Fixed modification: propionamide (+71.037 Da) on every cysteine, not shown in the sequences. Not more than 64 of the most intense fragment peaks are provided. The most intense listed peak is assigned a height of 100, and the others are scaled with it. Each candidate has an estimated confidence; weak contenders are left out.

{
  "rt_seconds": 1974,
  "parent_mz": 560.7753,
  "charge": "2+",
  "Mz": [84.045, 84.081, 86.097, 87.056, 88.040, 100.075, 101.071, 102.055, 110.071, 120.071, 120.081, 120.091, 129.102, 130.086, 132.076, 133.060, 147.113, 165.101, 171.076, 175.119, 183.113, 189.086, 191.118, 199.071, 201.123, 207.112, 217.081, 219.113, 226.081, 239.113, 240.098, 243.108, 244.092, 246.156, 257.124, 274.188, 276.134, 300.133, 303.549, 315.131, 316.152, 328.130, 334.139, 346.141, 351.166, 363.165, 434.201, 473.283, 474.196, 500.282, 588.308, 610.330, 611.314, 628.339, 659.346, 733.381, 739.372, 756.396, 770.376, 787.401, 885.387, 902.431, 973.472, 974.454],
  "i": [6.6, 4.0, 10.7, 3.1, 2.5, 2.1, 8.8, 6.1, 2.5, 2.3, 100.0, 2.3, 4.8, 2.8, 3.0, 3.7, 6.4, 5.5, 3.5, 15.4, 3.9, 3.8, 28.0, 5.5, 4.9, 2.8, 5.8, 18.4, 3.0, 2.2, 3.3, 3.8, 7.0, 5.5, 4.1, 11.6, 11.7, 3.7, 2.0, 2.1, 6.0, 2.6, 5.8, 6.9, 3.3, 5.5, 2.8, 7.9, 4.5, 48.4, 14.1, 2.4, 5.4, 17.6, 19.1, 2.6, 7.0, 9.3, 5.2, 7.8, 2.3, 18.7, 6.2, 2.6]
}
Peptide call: FADQADNIAR
Chance of being right: 0.99
Modified residues: none
Elemental formula: C47H73N15O17
Monoisotopic mass: 1119.5309 Da
Explained intensity: 54%
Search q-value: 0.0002
Cleavage: one end was not made by the enzyme
Order not fixed by the main ion series: N7-I8
Marked peaks: immonium Q-17 = 84.045, immonium L/I = 86.097, immonium N = 87.056, immonium D = 88.040, immonium Q = 101.071, immonium F = 120.081, y1 = 175.119, a2 = 191.118, b2 = 219.113, int. DQ = 244.092, y2 = 246.156, int. ADQ = 315.131, b3 = 334.139, y4 = 473.283, y5 = 588.308, y6 = 659.346, y7-17 = 770.376, y7 = 787.401, y8 = 902.431, y9 = 973.472

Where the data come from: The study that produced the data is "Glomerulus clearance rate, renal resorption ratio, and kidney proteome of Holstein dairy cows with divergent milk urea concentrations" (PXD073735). Sample organism: Bos taurus. Experimental condition: strain: German Holstein; material: kidney cortex and medulla; medium: total mixed ration, 15% crude protein. The digesting enzyme was trypsin. The mass spectrometer used for acquisition was Q Exactive HF.